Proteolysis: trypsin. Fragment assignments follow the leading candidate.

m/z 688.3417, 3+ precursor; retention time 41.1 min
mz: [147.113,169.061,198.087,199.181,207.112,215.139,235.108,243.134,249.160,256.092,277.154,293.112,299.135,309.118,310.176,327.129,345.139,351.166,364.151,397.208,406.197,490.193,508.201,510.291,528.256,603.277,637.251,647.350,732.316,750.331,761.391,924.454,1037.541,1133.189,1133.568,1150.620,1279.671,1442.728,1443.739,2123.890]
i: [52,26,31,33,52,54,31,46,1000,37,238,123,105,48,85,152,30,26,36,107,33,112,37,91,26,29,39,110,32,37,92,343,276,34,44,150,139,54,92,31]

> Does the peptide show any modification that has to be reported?
Modifications to report: none.

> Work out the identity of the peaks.
147.113: y1+ +K, 310.176: y2+ +Y, 397.208: y3+ +S, 510.291: y4+ +L, 647.350: y5+ +H, 761.391: y6+ +N, 924.454: y7+ +Y, 1037.541: y8+ +I, 1150.620: y9+ +I, 1279.671: y10+ +E, 1442.728: y11+ +Y, 277.154: b2+ +YL, 406.197: b3+ +E, 603.277: b6-H2O+, 249.160: a2+, 207.112: internal-AY-CO, 215.139: internal-LE-CO, 235.108: internal-AY, 243.134: internal-LE, 293.112: internal-YE, 345.139: internal-EGSA, 364.151: internal-AYE, 528.256: internal-IYNH, 1443.739: y11+ M+1

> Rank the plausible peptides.
* YLEGSAYEIIYNHLSYK - 0.99

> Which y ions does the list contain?
y1, y2, y3, y4, y5, y6, y7, y8, y9, y10 and y11.

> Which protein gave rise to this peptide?
NADH-quinone oxidoreductase (EC518_06560, A0A438XNN3, Helicobacter pylori), residues 32 to 48 (other genes whose proteins hold it: 2).

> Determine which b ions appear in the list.
b2 and b3.

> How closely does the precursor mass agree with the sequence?
Using the theoretical m/z of 688.3422, one obtains an error of -0.7 ppm.